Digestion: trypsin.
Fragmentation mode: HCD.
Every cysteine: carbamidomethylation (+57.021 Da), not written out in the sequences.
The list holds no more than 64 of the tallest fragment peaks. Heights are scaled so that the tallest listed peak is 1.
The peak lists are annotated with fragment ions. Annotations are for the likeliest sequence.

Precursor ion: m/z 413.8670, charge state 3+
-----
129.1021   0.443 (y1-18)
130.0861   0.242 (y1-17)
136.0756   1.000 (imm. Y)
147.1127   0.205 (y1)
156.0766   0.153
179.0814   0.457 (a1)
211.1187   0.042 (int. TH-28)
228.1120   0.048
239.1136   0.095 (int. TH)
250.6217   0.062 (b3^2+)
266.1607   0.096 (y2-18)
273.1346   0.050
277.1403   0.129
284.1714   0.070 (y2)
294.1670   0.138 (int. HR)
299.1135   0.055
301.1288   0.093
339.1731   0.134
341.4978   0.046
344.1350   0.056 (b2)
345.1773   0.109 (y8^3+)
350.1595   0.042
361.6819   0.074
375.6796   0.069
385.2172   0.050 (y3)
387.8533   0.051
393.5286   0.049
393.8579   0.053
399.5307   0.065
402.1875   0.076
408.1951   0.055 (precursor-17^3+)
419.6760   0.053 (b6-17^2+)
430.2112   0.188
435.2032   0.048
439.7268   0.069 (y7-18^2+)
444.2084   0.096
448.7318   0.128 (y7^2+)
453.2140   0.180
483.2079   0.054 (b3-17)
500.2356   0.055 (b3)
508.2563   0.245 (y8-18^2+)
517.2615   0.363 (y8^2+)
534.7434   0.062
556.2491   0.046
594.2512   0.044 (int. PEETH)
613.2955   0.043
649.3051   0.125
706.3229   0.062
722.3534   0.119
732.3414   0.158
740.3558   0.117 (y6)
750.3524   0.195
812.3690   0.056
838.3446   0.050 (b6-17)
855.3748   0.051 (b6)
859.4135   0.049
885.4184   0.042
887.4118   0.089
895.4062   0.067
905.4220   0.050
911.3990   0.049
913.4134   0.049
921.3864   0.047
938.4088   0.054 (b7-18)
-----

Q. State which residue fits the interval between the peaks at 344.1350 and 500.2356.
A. The spacing comes out at 156.1006. That corresponds to arginine (R), residue mass 156.1011.

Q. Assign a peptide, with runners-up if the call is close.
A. [Carbamyl]-YHRPEETHK (almost certain, 99%)